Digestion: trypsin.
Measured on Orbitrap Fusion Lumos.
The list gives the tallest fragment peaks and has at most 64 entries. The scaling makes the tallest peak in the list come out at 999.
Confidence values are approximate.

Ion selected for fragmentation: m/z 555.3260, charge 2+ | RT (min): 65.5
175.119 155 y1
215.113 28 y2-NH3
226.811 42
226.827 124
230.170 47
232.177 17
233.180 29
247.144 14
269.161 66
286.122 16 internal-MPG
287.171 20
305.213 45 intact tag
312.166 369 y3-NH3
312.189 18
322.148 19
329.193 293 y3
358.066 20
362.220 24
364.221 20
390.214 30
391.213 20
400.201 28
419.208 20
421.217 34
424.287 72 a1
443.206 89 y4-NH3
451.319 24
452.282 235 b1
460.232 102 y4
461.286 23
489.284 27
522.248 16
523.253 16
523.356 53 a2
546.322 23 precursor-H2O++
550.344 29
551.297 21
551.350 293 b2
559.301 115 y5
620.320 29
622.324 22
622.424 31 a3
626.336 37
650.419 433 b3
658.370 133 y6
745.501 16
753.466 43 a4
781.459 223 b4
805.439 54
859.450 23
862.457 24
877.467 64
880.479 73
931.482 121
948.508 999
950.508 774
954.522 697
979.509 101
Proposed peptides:
#1 [TMTpro]-FVVMPGR [almost certain]
Molecular formula: C45[13C]7H85N11[15N]2O11S
Calculated mass: 1108.6388 Da
Intensity explained: 42%
Cleavages seen: 5 of 6
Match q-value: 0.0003
Order taken from the database: P5-G6